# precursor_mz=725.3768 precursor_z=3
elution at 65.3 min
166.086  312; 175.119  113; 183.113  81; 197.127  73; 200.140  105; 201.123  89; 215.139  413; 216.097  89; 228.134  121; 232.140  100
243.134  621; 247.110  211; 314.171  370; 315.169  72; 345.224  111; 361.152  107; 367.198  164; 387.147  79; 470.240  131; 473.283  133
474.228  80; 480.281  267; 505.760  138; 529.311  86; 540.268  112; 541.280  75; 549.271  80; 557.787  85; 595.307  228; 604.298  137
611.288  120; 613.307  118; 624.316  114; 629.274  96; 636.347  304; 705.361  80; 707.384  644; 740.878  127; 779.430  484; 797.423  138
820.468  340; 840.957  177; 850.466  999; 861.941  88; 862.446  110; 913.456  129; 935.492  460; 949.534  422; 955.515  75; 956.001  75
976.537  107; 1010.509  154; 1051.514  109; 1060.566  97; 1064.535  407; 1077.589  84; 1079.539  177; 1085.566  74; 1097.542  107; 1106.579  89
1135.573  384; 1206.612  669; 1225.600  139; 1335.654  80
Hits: {"VM(ox)NILHTNASQVAALDLGYK": "good"}
Elemental formula: C95H156N26O30S
Bond coverage: 11 of 19
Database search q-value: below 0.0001
Precursor neutral mass: 2173.109 Da
Residues whose order the peaks leave open: V1-M2, I4-N8, A14-L15, G18-K20
Peaks accounted for:
183.11  b2-CH4SO
247.11  b2
361.15  b3
367.20  y3
470.24  b8²⁺
480.28  y4
505.76  b9²⁺
540.27  b10-H2O²⁺
549.27  b10²⁺
595.31  y5
604.30  b11-H2O²⁺
613.31  b11²⁺
779.43  y7
850.47  y8
949.53  y9
955.52  y18-H2O²⁺
956.00  y18-NH3²⁺
1010.51  b9
1060.57  y10-NH3
1077.59  y10
1079.54  b10-H2O
1097.54  b10
1225.60  b11

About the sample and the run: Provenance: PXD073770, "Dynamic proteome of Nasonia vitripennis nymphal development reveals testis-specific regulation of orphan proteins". The sample was obtained from Nasonia vitripennis. The enzyme used for digestion was trypsin. MS/MS acquired on Q Exactive HF.